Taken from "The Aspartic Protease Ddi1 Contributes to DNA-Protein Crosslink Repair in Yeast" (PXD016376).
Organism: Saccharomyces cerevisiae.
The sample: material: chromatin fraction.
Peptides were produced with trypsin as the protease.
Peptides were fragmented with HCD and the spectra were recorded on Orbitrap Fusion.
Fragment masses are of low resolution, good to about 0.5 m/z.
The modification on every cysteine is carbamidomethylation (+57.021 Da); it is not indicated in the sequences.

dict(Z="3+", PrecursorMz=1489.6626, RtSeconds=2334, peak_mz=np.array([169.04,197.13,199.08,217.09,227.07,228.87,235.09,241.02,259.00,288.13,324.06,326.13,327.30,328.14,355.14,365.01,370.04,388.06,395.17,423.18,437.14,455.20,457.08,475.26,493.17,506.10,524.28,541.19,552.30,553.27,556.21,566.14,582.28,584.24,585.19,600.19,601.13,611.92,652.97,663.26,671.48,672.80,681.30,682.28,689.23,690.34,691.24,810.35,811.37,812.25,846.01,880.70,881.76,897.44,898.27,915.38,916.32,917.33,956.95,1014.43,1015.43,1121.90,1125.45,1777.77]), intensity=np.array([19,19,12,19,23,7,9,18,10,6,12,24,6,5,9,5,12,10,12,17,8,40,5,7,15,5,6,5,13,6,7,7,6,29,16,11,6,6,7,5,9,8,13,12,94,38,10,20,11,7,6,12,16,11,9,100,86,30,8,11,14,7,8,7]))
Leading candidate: ESNSEAVEAEKKEEEAPQQQQSEQQPEQGEAVPEPVEEES
Estimated probability: 0.90
Alternative assignments: nothing close
PTMs: none
Theoretical neutral mass: 4465.9641 Da
Precursor error: +0.4 ppm
Matched intensity: 32%
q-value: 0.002
Order not fixed by the main ion series: E1-S2, N3-A31, P33-E34, P35-V36, E39-S40
Annotated peaks: 915.38: y8, 689.23: y6, 690.34: y6 M+1, 217.09: b2, 493.17: y4, 199.08: b2-18, 1014.43: y9, 897.44: y8-18, 600.19: b6-18, 235.09: y2, 475.26: y4-18